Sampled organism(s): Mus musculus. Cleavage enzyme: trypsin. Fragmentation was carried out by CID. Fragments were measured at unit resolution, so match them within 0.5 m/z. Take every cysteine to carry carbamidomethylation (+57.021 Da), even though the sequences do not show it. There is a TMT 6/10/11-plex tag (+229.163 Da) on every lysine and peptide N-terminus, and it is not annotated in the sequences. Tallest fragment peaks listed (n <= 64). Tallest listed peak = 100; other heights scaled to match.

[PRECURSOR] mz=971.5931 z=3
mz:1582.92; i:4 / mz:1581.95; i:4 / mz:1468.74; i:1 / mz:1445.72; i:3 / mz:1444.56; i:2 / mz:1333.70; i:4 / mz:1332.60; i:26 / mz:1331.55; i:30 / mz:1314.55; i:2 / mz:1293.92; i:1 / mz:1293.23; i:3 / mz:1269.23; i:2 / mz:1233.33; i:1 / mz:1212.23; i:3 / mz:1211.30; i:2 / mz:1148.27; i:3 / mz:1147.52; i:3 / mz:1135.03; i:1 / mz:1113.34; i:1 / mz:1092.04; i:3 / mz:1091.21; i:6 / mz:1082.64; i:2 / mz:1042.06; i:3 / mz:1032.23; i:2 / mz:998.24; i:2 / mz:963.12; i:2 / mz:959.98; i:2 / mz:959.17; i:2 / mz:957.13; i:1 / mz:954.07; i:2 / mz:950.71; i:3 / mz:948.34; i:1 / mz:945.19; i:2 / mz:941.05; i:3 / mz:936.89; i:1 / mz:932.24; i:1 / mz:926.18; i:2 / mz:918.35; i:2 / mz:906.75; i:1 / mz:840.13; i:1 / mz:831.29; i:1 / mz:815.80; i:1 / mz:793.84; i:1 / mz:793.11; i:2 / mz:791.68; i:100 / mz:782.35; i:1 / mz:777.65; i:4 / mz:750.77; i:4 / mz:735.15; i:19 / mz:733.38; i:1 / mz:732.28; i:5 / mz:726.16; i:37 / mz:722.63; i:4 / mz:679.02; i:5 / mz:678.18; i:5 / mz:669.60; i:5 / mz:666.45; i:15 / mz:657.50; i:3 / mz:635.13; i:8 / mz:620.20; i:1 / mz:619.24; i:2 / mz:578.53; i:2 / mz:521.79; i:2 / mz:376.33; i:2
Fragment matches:
732.28 y4
1147.52 y8
1331.55 y10
666.45 y10^2
1444.56 y11
578.53 b7^2
635.13 b8^2
735.15 b10^2
1581.95 b11
791.68 b11^2
941.05 b14^2
1091.21 b17^2
726.16 b10-H2O^2
733.38 y4+i
1332.60 y10+i
1582.92 b11+i
Candidates:
  KLSALALLSLLPSDNSVIQDK 0.99
Chemical formula: C123[13C]12H233N28[15N]3O38; Error: +0.3 ppm; Bond coverage: 7 of 20; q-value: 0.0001; From protein: Importin-11 (Ipo11, Q8K2V6); Organism: Mus musculus; Neutral mass: 2911.757 Da; Order not fixed by the main ion series: K1-L7, S9-L10, P12-S13, N15-V17, I18-K21